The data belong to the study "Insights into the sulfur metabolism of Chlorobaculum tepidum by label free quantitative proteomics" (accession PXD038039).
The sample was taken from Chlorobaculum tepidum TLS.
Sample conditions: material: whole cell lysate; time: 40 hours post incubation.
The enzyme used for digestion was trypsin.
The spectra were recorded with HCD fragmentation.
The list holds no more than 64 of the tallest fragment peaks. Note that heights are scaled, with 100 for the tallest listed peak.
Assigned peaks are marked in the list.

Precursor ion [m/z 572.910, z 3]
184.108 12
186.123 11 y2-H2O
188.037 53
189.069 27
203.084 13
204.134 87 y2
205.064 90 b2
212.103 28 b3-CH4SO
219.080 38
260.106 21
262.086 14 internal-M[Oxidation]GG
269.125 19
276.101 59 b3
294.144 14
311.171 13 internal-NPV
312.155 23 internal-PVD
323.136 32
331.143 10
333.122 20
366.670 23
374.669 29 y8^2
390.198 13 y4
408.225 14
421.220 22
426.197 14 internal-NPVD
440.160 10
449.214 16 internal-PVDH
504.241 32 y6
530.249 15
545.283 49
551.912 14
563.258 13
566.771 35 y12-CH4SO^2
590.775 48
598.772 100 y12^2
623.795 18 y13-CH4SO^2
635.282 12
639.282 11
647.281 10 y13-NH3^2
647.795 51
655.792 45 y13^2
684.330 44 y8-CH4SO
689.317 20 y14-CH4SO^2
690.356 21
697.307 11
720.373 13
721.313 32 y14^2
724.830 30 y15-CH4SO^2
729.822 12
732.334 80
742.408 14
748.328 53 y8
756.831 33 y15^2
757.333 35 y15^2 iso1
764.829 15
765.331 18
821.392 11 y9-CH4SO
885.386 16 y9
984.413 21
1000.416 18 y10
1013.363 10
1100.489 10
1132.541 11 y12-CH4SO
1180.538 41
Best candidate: GM[Oxidation]AMNPVDHPM[Oxidation]GGGEGK
Match probability: 0.80
Runners-up: GM[Oxidation]AM[Oxidation]NPVDHPMGGGEGK, probability 0.20
Organism: Chlorobaculum tepidum; Precursor neutral mass: 1715.708 Da